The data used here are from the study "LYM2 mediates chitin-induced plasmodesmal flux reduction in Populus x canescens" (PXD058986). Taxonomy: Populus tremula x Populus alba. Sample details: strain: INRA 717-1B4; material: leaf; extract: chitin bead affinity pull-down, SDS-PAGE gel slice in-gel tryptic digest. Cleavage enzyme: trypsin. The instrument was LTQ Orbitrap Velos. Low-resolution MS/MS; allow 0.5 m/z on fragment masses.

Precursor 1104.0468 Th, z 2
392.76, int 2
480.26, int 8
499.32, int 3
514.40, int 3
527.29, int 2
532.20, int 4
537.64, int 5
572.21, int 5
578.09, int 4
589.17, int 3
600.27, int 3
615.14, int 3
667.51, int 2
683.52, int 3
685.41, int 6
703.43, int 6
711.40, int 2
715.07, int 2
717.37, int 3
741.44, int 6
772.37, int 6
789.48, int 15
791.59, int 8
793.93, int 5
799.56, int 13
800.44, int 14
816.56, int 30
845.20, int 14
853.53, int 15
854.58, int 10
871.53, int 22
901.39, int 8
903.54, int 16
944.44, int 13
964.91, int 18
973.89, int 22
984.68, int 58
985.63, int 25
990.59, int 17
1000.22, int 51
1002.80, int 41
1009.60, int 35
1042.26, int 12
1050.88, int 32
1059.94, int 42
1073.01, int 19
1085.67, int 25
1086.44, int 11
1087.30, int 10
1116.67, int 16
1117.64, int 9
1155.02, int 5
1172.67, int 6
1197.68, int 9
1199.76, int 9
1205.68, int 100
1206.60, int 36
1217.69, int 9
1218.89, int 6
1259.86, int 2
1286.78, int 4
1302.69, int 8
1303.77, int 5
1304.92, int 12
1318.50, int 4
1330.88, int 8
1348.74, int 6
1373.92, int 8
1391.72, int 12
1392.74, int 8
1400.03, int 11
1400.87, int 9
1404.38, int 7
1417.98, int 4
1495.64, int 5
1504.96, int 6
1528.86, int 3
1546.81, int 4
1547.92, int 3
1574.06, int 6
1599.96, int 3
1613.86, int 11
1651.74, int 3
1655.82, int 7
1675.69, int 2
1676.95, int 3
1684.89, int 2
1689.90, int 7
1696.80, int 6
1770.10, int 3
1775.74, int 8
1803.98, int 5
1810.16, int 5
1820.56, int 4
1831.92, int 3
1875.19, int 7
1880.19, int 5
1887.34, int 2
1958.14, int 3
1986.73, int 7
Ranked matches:
#1 NLTC[Carbamidomethyl]TLLSVSQTVEEQAAATA - almost certain
Modified residues: carbamidomethylation on C4 | Molecular formula: C91H155N25O36S | Intensity explained: 39% | Bonds covered: 8 of 20 | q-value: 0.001 | Residues the ladder does not order: N1-L6, S10-Q11, T12-V13, E15-Q16, A17-A21
What each peak is: y12 (1205.68); b9-H2O (984.68); b9 (1002.80); y12 isotope (1206.60); b7 (816.56); y9-H2O (871.53); y10 (990.59); b8 (903.54); b7-NH3 (799.56); y13 (1304.92); y14 (1391.72); b11-H2O (1199.76); b11 (1217.69); y14 isotope (1392.74); b6-H2O (685.41); y15 (1504.96); y8-H2O (772.37); b6 (703.43); b16 (1803.98); b13 (1417.98); y13-H2O (1286.78); b14 (1546.81); b14-H2O (1528.86); b14 isotope (1547.92); y16-H2O (1599.96); y6-H2O (514.40)